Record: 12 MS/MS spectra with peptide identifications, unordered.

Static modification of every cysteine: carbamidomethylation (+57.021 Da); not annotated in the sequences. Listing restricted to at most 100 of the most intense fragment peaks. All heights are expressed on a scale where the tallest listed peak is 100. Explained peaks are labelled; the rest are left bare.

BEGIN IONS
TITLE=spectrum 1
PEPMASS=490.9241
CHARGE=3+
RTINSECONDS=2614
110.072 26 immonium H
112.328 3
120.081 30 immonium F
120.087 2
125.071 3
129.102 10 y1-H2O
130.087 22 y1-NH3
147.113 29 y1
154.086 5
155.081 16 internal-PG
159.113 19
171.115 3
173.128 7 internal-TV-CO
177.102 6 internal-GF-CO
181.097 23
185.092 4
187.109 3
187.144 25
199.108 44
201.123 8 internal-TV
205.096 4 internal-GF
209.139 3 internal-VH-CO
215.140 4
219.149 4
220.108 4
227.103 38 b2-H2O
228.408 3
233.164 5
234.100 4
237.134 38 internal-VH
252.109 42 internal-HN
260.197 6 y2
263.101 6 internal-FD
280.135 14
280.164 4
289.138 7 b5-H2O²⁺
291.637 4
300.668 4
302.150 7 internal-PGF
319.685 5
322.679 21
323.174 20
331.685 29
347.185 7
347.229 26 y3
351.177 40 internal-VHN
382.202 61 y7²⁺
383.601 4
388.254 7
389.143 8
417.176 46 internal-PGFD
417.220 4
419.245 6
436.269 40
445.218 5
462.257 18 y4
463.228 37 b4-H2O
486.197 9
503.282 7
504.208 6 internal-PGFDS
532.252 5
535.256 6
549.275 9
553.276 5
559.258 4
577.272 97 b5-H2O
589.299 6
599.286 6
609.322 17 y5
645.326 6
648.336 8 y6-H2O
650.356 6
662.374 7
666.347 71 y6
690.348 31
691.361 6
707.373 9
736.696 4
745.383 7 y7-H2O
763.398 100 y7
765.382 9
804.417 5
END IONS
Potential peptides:
#1 [Acetyl]-TTVHNIPGFDSIK (confidence 99%)
Modifications: acetylation on the N-terminus; Monoisotopic mass: 1469.7514 Da; Explained intensity: 63%; Source protein: Protein kintoun (DNAAF2, Q9NVR5); Residues: 793-805; Order not shown by the fragments: T1-I6

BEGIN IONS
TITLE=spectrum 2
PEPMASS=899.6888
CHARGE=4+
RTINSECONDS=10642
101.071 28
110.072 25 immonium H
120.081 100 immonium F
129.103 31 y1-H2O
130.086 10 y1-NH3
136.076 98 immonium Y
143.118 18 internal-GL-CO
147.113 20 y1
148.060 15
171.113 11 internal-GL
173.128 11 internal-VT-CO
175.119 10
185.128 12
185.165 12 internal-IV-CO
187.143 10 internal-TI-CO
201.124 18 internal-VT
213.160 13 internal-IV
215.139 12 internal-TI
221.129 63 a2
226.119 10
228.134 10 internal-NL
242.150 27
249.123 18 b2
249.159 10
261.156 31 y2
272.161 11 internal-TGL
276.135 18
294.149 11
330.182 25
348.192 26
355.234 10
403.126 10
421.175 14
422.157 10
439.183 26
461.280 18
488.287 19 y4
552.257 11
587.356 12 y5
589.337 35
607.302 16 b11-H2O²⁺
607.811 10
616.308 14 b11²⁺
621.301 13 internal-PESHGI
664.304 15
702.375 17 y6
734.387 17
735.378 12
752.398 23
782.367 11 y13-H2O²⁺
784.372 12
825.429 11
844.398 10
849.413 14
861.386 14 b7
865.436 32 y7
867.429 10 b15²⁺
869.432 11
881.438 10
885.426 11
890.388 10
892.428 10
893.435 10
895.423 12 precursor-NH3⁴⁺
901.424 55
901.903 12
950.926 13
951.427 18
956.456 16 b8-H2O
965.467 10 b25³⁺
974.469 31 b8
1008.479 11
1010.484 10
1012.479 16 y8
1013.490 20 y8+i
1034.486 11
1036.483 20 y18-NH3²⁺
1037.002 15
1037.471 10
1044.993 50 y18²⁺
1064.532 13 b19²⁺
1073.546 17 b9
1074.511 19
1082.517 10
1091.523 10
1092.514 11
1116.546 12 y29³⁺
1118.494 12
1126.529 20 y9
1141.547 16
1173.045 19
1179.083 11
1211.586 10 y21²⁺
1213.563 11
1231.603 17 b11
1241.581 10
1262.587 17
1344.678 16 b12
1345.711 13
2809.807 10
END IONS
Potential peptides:
#1 TFPNHYTIVTGLYPESHGIIDNNM[Oxidation]YDVNLNK (confidence 99%)
Modifications: oxidation on M24; Monoisotopic mass: 3594.7089 Da; Explained intensity: 53%; Source protein: Ectonucleotide pyrophosphatase/phosphodiesterase family member 3 (ENPP3, O14638); Residues: 205-235; Order not shown by the fragments: T1-F2, P3-T7, P14-E15, S16-I19, I20-N22, N28-L29

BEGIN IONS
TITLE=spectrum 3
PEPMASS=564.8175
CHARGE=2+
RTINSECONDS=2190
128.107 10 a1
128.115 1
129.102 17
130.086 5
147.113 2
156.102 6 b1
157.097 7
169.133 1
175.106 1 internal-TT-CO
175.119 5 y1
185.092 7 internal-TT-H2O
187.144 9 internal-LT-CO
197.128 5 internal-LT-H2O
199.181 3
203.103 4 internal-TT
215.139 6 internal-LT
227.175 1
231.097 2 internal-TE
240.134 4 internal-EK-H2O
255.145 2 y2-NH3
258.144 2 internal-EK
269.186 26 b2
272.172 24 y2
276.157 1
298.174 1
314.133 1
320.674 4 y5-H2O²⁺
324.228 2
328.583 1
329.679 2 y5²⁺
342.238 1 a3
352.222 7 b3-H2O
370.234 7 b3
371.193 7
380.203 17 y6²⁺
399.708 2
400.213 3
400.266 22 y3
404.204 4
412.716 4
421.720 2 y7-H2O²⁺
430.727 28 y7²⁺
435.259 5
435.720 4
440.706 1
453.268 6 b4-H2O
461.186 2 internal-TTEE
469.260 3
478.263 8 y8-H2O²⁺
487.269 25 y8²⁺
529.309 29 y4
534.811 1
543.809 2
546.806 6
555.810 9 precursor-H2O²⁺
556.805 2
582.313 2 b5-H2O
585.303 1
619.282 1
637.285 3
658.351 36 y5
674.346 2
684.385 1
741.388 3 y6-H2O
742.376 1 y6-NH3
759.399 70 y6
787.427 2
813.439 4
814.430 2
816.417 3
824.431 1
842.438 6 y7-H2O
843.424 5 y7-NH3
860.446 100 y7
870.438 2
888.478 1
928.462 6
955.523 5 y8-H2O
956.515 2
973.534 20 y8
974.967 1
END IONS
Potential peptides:
#1 [Acetyl]-LLTTEEKPR (confidence 99%)
Modifications: acetylation on the N-terminus; Monoisotopic mass: 1127.6186 Da; Explained intensity: 81%; Source protein: Proline-rich acidic protein 1 (PRAP1, Q96NZ9); Residues: 70-78; Order not shown by the fragments: none

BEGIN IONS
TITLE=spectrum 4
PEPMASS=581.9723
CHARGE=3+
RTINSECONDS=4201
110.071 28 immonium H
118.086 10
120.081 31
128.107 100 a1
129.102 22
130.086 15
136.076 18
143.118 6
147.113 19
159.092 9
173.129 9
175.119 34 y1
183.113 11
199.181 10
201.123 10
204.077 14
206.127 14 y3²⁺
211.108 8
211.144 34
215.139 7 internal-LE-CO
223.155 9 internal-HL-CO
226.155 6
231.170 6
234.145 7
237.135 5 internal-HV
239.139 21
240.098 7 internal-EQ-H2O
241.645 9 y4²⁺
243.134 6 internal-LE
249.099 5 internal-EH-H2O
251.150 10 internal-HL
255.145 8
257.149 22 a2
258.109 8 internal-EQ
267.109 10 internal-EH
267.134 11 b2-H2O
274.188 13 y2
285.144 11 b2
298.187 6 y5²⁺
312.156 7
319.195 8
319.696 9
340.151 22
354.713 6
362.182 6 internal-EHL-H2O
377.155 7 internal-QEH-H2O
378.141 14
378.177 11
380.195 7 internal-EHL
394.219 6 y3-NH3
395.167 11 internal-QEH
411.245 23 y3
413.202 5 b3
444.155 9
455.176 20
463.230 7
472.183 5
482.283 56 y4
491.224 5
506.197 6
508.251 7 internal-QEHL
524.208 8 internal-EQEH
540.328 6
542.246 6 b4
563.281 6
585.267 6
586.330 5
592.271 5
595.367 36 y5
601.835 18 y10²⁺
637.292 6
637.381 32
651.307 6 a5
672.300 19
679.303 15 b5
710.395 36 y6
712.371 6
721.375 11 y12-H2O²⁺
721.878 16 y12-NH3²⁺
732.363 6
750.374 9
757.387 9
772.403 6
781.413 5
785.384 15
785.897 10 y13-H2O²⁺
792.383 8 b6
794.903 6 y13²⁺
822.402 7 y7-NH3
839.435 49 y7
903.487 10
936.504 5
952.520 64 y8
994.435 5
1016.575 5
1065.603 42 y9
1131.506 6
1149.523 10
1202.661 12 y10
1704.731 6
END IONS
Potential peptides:
#1 [Acetyl]-LEQEHLLEDIAHVR (confidence 99%)
Modifications: acetylation on the N-terminus; Monoisotopic mass: 1742.8951 Da; Explained intensity: 57%; Source protein: Neurofilament heavy polypeptide (NEFH, P12036); Residues: 169-182; Order not shown by the fragments: none

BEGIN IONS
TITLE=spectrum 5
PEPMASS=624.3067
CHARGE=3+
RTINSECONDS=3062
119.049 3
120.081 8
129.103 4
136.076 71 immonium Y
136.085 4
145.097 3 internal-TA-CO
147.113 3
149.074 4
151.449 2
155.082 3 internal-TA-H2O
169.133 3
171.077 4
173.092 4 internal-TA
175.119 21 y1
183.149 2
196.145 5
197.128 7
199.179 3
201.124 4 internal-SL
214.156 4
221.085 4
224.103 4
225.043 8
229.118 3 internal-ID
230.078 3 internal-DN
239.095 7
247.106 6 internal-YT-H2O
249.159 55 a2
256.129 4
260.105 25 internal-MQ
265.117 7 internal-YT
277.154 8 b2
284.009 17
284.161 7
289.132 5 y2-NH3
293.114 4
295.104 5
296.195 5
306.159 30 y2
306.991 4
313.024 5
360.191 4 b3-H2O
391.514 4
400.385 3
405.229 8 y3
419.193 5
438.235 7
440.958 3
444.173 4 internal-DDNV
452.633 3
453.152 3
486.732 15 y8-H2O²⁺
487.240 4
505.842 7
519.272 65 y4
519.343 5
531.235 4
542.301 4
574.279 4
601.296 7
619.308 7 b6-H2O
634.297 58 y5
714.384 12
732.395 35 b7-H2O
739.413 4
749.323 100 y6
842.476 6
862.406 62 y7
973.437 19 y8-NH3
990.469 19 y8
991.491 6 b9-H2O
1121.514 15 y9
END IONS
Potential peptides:
#1 LYTATSLMQIDDNVMR (confidence 99%)
Modifications: none; Monoisotopic mass: 1869.8965 Da; Explained intensity: 75%; Source protein: Monoacylglycerol lipase ABHD2 (ABHD2, P08910); Residues: 294-309; Order not shown by the fragments: L1-Y2, T3-L7

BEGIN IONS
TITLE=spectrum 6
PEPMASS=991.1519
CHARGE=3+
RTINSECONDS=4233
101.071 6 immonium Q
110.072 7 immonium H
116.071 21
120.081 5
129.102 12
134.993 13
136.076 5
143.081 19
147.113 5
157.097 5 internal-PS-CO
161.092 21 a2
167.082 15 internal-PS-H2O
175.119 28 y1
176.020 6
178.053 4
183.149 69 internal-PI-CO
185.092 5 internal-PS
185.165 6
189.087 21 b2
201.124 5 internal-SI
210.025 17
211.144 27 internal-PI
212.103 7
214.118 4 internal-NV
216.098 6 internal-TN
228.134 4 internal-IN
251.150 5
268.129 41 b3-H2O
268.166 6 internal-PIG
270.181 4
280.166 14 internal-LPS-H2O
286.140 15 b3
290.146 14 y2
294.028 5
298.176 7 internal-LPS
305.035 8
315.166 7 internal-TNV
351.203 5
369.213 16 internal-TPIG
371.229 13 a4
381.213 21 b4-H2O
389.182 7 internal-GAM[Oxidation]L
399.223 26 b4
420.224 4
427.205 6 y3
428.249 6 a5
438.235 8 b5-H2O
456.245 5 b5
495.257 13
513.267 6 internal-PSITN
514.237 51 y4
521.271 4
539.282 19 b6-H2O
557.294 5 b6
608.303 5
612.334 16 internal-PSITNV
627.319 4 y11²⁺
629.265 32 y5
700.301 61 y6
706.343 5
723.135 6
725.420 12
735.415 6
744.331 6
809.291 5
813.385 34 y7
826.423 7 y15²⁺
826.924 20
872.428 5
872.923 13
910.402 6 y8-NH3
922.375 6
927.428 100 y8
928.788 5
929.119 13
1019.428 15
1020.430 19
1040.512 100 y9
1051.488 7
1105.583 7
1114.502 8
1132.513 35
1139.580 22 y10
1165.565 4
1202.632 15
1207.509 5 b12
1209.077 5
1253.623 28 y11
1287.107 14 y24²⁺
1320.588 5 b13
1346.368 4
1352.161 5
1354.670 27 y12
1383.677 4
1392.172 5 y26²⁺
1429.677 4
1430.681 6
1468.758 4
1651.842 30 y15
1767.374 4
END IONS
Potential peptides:
#1 STPIGTSCQGAM[Oxidation]LPSITNVINLADSHDR (confidence 99%)
Modifications: oxidation on M12; Monoisotopic mass: 2970.4175 Da; Explained intensity: 71%; Source protein: Transformation/transcription domain-associated protein (TRRAP, Q9Y4A5); Residues: 2506-2533; Order not shown by the fragments: S1-T2, S7-M12, P14-I16

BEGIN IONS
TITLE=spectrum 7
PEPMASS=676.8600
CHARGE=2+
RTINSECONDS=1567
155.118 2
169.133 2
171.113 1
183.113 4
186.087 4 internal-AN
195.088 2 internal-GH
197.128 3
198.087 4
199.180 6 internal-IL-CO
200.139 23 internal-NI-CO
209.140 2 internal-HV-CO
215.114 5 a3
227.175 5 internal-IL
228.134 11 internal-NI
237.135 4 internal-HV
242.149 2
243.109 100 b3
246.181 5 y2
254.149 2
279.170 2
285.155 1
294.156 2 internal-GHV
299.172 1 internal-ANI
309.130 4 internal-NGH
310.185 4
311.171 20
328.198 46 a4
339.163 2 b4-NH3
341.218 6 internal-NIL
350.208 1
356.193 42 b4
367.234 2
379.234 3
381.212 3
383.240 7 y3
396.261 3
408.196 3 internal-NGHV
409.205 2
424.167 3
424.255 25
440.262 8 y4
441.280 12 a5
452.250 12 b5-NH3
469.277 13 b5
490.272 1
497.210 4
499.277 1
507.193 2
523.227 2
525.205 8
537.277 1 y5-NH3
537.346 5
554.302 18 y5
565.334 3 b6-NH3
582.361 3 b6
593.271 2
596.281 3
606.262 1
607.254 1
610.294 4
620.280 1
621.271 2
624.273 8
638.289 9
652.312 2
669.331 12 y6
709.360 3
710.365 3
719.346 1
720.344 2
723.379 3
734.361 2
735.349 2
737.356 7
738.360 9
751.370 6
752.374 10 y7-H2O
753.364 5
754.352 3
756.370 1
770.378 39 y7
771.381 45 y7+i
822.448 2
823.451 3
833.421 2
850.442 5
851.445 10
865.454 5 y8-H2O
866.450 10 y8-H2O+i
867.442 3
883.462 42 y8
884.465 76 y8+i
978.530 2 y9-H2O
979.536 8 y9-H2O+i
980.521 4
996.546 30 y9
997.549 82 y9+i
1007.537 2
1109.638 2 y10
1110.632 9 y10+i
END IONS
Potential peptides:
#1 GANILLTDNGHVK at M+1 (confidence 90%)
Modifications: none; Monoisotopic mass: 1350.7256 Da; Explained intensity: 76%; Source protein: Mitogen-activated protein kinase kinase kinase kinase 3 (MAP4K3, Q8IVH8); Residues: 139-151; Order not shown by the fragments: G1-N3, V12-K13

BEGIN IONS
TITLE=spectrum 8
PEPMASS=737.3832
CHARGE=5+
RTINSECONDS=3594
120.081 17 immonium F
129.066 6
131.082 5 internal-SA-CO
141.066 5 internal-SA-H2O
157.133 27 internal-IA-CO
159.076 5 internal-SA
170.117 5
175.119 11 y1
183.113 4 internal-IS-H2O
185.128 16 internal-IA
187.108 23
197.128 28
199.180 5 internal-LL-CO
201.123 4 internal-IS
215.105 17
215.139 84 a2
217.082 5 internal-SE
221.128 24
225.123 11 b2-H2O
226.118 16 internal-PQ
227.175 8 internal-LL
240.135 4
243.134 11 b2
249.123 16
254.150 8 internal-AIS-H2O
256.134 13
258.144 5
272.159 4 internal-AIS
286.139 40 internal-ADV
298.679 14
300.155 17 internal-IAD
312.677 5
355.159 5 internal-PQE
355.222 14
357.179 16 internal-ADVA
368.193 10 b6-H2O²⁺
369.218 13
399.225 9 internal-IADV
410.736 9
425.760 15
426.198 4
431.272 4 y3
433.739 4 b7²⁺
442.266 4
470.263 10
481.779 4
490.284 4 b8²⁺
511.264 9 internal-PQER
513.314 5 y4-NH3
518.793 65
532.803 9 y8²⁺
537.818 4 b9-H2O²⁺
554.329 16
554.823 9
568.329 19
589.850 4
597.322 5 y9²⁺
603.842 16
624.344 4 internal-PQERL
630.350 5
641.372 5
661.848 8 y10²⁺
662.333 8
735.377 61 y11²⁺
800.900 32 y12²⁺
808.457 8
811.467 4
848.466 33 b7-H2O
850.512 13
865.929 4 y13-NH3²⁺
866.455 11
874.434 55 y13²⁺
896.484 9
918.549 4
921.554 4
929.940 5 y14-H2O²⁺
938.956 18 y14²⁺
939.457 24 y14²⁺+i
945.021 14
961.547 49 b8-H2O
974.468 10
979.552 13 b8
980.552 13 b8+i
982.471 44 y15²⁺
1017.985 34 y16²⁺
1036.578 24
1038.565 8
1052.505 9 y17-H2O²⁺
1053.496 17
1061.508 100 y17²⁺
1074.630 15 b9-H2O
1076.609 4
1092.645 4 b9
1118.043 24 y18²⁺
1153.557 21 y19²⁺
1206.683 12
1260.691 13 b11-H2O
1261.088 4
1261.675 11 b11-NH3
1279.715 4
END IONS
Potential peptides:
#1 ELPQERLLIADVAISASEFMFEETRNYVKQR (confidence 99%)
Modifications: none; Monoisotopic mass: 3681.8825 Da; Explained intensity: 65%; Source protein: Long-chain specific acyl-CoA dehydrogenase, mitochondrial (ACADL, P28330); Residues: 287-317; Order not shown by the fragments: E1-L2, P3-L7, A10-V12, T24-V28, K29-Q30

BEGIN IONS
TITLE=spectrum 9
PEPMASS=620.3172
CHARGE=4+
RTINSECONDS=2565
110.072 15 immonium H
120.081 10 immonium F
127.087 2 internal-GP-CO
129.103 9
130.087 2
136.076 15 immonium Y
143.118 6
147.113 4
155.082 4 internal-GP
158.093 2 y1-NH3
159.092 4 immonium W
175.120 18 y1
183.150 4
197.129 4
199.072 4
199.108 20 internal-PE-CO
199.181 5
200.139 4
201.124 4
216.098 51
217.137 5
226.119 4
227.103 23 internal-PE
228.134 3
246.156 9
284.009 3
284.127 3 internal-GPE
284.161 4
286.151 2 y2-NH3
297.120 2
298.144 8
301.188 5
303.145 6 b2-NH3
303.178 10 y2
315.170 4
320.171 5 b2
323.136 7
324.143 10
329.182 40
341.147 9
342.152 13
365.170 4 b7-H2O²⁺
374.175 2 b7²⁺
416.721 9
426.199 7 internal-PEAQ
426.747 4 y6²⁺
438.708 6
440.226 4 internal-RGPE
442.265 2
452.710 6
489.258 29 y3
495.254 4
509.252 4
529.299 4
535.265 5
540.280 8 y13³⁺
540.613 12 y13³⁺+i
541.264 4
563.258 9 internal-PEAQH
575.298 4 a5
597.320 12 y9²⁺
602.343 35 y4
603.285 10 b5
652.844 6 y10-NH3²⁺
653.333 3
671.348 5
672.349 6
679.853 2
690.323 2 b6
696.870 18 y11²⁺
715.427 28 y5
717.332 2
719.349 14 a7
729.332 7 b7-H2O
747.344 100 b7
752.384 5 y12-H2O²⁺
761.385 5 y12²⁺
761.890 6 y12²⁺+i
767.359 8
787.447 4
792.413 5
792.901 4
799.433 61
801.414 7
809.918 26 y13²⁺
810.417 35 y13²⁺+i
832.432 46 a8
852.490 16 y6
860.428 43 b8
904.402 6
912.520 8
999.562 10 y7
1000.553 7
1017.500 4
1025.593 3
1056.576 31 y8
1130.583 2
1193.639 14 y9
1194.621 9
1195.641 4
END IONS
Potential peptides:
#1 YRGPESGLPEAQHGFHLLWQR (confidence 99%)
Modifications: none; Monoisotopic mass: 2477.2353 Da; Explained intensity: 62%; Source protein: KICSTOR complex protein kaptin (KPTN, Q9Y664); Residues: 340-360; Order not shown by the fragments: Y1-R2, G3-E5, A11-Q12

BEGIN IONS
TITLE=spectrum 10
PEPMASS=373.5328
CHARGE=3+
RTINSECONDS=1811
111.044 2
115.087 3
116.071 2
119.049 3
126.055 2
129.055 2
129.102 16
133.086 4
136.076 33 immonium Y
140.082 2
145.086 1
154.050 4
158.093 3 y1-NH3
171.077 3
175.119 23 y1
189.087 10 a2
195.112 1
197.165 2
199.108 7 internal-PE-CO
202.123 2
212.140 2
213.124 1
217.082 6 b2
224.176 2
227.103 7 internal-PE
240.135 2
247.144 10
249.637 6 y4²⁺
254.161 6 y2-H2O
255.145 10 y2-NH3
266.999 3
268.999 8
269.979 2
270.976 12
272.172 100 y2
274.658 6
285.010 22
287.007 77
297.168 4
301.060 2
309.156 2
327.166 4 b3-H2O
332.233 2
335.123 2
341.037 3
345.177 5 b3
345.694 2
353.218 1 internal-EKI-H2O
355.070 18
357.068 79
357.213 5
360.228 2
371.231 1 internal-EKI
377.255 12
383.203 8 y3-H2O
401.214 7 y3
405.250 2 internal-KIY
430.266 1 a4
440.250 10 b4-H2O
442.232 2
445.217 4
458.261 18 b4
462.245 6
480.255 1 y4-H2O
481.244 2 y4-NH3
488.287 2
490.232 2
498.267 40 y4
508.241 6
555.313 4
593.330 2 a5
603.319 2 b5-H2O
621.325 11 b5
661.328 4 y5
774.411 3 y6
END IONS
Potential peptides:
#1 SEKIYPEPR (confidence 99%)
Modifications: none; Monoisotopic mass: 1117.5768 Da; Explained intensity: 48%; Source protein: Uncharacterized protein C12orf50 (C12orf50, Q8NA57); Residues: 401-409; Order not shown by the fragments: S1-E2

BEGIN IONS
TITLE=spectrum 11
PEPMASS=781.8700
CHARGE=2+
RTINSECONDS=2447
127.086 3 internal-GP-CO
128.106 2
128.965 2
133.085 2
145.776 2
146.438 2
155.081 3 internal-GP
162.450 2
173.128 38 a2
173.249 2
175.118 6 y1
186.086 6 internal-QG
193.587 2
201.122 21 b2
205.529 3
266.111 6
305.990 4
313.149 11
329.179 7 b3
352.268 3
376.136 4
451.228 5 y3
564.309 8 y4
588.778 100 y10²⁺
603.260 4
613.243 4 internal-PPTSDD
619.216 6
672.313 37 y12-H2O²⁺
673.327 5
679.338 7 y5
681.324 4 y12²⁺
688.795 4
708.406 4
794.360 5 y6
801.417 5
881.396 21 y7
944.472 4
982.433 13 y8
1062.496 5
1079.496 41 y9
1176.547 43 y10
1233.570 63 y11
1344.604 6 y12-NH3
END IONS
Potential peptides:
#1 TVQGPPTSDDIFER at M+1 (confidence 90%)
Modifications: none; Monoisotopic mass: 1560.7420 Da; Explained intensity: 84%; Source protein: Ornithine aminotransferase, mitochondrial (OAT, P04181); Residues: 33-46; Order not shown by the fragments: T1-V2, F12-E13

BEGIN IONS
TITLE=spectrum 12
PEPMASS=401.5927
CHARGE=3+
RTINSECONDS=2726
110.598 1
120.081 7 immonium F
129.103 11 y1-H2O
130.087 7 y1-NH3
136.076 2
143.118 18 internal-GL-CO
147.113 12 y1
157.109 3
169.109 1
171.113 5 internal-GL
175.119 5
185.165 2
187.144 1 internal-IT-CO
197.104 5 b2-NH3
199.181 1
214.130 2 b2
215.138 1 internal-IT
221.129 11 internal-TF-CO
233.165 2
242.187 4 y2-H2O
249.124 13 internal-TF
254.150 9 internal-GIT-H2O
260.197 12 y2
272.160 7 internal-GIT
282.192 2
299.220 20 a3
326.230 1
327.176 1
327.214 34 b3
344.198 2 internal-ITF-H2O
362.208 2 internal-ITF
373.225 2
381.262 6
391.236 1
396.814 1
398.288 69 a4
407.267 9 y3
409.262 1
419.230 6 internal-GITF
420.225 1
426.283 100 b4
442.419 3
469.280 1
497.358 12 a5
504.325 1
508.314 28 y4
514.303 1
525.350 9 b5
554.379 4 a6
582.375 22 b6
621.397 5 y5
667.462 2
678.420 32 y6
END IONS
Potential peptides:
#1 RGLVVGITFIK (confidence 99%)
Modifications: none; Monoisotopic mass: 1201.7547 Da; Explained intensity: 91%; Source protein: KICSTOR complex protein kaptin (KPTN, Q9Y664); Residues: 93-103; Order not shown by the fragments: R1-G2

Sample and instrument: The sample derives from Homo sapiens. Digest: trypsin. How were the ions fragmented? By HCD.